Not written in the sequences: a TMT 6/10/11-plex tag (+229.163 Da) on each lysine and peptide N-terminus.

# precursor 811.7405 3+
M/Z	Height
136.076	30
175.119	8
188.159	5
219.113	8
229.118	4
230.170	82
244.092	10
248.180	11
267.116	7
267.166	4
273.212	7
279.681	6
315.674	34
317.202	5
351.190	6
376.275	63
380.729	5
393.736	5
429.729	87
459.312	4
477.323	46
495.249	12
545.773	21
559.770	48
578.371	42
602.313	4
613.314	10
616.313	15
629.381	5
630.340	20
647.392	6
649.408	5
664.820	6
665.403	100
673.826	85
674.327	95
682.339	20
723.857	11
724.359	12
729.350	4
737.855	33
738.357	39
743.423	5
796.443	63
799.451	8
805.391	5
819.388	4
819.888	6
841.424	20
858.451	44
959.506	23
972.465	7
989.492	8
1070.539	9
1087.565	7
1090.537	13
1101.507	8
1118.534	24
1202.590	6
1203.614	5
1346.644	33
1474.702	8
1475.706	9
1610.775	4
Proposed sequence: REDLDMELDQYMSTTK
Estimated confidence: confident
PTMs: only the fixed ones; Formula: C97[13C]8H171N23[15N]2O36S2; Calculated mass: 2432.1969 Da; Matched intensity: 87%; Bonds covered: 13 of 15; Measured neutral mass: 2432.200 Da
Fragment matches:
* 136.076 = immonium Y
* 229.118 = int(DL)
* 230.170 = whole tag
* 244.092 = int(DQ)
* 315.674 = b3(2+)
* 376.275 = y1
* 429.729 = b5(2+)
* 459.312 = y2-18
* 477.323 = y2
* 495.249 = b6(2+)
* 559.770 = b7(2+)
* 578.371 = y3
* 613.314 = b3-17
* 616.313 = b8(2+)
* 630.340 = b3
* 647.392 = y4-18
* 664.820 = b9-18(2+)
* 665.403 = y4
* 673.826 = b9(2+)
* 674.327 = b9(2+) M+1
* 737.855 = b10(2+)
* 738.357 = b10(2+) M+1
* 743.423 = b4
* 796.443 = y5
* 819.388 = b11(2+)
* 819.888 = b11(2+) M+1
* 841.424 = b5-17
* 858.451 = b5
* 959.506 = y6
* 972.465 = b6-17
* 989.492 = b6
* 1070.539 = y7-17
* 1087.565 = y7
* 1090.537 = a7
* 1101.507 = b7-17
* 1118.534 = b7
* 1202.590 = y8
* 1346.644 = b9
* 1474.702 = b10
* 1475.706 = b10 M+1

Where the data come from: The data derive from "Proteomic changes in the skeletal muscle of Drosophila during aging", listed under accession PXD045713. The sample derives from Drosophila melanogaster. Conditions of this sample: run type: fraction series; strain: w1118; material: thorax (skeletal muscle), male; mixed conditions: age 1 week and 8 weeks; fraction: 8. The digest was prepared with trypsin. Run on Orbitrap Fusion, fragmented with HCD.